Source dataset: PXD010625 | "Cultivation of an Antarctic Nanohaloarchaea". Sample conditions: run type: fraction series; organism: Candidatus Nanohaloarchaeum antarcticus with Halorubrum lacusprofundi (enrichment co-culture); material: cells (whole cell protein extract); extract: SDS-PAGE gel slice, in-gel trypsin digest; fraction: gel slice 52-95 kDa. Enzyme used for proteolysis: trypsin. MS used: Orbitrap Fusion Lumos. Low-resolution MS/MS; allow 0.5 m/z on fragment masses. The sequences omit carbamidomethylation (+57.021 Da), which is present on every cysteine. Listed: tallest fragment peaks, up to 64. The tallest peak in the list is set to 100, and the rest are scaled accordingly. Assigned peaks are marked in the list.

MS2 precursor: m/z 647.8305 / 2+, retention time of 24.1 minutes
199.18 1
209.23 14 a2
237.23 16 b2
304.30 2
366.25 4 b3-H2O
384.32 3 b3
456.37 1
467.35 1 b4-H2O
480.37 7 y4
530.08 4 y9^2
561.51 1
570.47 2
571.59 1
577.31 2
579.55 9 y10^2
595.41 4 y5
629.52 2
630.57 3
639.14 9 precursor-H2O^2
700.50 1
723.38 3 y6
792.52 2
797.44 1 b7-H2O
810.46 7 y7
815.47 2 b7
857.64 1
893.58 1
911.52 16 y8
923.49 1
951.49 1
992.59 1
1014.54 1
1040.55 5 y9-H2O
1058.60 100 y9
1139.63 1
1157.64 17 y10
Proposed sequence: HVFTSKDFASR (confidence 99%)
Molecular formula: C58H87N17O17; Matched intensity: 90%; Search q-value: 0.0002; Neutral mass: 1293.646 Da